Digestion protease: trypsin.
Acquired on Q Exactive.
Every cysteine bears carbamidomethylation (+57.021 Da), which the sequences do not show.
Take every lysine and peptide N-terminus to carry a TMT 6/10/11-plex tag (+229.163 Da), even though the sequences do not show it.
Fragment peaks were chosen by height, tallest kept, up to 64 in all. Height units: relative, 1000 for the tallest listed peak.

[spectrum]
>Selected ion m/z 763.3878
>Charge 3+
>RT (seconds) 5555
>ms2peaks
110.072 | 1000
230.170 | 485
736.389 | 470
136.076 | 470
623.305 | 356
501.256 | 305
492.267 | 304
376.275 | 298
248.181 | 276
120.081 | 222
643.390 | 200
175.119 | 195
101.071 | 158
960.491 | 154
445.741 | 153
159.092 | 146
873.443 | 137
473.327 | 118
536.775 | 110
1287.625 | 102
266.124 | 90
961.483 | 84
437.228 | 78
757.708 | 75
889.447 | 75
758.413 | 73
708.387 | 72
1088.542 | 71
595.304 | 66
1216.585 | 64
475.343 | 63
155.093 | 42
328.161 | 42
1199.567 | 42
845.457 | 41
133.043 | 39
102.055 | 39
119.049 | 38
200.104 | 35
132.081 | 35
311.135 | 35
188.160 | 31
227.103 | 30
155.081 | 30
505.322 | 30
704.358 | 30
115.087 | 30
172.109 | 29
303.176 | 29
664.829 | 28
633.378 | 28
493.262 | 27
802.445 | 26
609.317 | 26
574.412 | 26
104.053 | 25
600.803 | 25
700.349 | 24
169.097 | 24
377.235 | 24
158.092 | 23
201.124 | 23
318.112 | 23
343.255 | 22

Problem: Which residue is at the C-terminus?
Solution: R (arginine).

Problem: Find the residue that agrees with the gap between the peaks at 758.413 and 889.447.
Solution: A gap of 131.034 fits methionine (M), residue mass 131.040.

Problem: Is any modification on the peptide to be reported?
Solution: No, there is none to report.

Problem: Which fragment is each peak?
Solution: 101.071 (immonium Q), 104.053 (immonium M), 110.072 (immonium H), 120.081 (immonium F), 158.092 (y_1-NH3), 172.109 (internal QA-CO), 175.119 (y_1), 200.104 (internal QA), 230.170 (cleaved tag), 266.124 (internal HQ), 303.176 (y_2), 318.112 (internal AMD), 328.161 (internal QAQ), 377.235 (b_1), 437.228 (b_5++), 492.267 (b_2), 501.256 (b_6++), 536.775 (b_7++), 595.304 (a_3), 600.803 (b_8++), 623.305 (b_3), 643.390 (y_5), 664.829 (b_9++), 700.349 (b_10++), 736.389 (b_4), 757.708 (p-NH3+++), 758.413 (y_6), 845.457 (a_5), 873.443 (b_5), 889.447 (y_7), 960.491 (y_8), 1088.542 (y_9), 1199.567 (y_10-NH3), 1287.625 (y_11)

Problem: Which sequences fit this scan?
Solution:
#1 FDMIHQAQQAMDINLQR: 0.99

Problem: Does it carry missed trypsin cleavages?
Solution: It has none.

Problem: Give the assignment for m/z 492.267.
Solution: m/z 492.267, ion b_2, the first 2 residues (FD), charge 1+.

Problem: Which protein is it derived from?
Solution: Clusterin (CLU, A0ABI7ZKA1), residues 258 to 274.